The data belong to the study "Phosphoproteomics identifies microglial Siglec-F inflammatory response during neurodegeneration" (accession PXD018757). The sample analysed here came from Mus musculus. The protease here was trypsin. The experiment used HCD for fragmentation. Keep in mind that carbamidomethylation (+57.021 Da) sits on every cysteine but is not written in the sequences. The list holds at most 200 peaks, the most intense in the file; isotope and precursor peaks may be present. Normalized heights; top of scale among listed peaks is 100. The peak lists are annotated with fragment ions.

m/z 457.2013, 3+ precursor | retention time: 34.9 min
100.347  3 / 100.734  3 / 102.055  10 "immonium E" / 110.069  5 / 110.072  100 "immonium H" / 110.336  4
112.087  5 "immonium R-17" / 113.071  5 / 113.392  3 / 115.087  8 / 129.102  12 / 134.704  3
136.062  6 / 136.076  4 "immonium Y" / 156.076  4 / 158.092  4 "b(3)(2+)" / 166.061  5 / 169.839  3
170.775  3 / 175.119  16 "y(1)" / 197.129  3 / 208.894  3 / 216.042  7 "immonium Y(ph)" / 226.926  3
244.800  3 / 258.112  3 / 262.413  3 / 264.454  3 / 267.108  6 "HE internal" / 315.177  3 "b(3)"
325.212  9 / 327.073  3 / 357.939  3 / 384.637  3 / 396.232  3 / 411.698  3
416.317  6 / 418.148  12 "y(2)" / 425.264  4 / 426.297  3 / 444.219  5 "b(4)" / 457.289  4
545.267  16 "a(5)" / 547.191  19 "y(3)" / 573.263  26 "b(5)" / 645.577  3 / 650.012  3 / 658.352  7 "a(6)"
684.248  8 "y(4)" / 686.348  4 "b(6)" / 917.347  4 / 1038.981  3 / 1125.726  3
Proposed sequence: ASREEIHEY[Phospho]R
Probability: 99%
Chemical formula: C54H85N18O22P
Calculated mass: 1368.5823 Da
Precursor mass error: -0.2 ppm
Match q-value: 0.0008
Protein: Alpha-internexin (Ina, P46660)
Measured neutral mass: 1368.582 Da
Order taken from the database: A1-R3